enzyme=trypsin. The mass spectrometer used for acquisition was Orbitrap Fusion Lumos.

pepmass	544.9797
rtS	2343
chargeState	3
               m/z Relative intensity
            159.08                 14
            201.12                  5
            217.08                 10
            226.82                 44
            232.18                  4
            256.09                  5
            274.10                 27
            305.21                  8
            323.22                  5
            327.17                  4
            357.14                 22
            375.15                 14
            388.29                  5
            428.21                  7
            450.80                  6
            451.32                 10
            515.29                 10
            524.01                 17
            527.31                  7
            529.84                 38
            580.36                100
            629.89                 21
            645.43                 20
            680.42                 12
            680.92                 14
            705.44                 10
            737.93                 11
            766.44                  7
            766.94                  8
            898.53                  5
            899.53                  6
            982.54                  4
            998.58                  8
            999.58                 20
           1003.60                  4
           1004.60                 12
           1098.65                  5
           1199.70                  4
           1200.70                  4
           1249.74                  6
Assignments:
b2: 159.08
int(TV): 201.12
int(DT): 217.08
b3-H2O: 256.09
b3: 274.10
intact tag: 305.21
y3++: 323.22
b4-H2O: 357.14
b4: 375.15
y5++: 450.80
y1: 451.32
y7++: 529.84
y8++: 580.36
y9++: 629.89
y3: 645.43
y10++: 680.42
y10++ iso1: 680.92
y11++: 737.93
y12++: 766.44
y12++ iso1: 766.94
Sequence: TGDTVTGTVRPPK(+304.21)
Reliability: firm
Cleavages seen: 9 of 12 | From protein: Transcription termination factor Rho (rho, Q6MRL2) | Observed mass: 1631.917 Da